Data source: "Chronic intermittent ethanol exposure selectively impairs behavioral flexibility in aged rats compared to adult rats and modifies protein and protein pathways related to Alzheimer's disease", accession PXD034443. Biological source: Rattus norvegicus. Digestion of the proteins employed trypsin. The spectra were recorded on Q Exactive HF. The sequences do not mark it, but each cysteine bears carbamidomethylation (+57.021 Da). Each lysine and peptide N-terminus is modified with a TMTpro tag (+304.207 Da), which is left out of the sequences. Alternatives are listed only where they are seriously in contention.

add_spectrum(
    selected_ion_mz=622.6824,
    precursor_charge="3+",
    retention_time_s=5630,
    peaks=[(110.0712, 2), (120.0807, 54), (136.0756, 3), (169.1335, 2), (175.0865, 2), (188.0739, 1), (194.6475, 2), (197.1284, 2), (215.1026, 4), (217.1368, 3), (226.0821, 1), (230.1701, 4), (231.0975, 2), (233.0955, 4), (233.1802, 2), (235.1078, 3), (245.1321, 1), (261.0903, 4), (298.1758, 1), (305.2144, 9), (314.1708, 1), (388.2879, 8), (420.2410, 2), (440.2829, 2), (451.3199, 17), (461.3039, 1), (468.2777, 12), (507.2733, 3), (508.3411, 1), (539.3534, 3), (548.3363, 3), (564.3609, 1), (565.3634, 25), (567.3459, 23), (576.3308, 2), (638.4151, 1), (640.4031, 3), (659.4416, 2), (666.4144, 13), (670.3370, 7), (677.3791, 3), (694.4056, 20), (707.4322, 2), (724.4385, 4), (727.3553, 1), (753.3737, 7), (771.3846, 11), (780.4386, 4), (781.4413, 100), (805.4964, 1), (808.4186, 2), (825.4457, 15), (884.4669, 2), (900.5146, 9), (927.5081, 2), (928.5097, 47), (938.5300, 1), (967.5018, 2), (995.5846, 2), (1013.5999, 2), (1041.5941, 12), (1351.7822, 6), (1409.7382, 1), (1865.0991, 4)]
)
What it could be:
  YVVDFLMENK (prob. 0.99)
Modified residues: only the fixed ones | Precursor error: -0.0 ppm | Share of listed intensity explained: 80% | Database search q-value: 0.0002
Identified fragments: b4 (781.4413), immonium F (120.0807), b5 (928.5097), y2 (565.3634), b2 (567.3459), y3 (694.4056), y1 (451.3199), y4 (825.4457), b3 (666.4144), b1 (468.2777), b6 (1041.5941), cleaved tag (305.2144), a5 (900.5146), int ME (261.0903), int VD (215.1026), int ME-CO (233.0955), y3-NH3 (677.3791), a2 (539.3534), y2-NH3 (548.3363), immonium Y (136.0756), int LM-CO (217.1368), a6 (1013.5999), a1 (440.2829), y4-NH3 (808.4186), int VVD (314.1708), int LM (245.1321), y5 (938.5300), a3 (638.4151)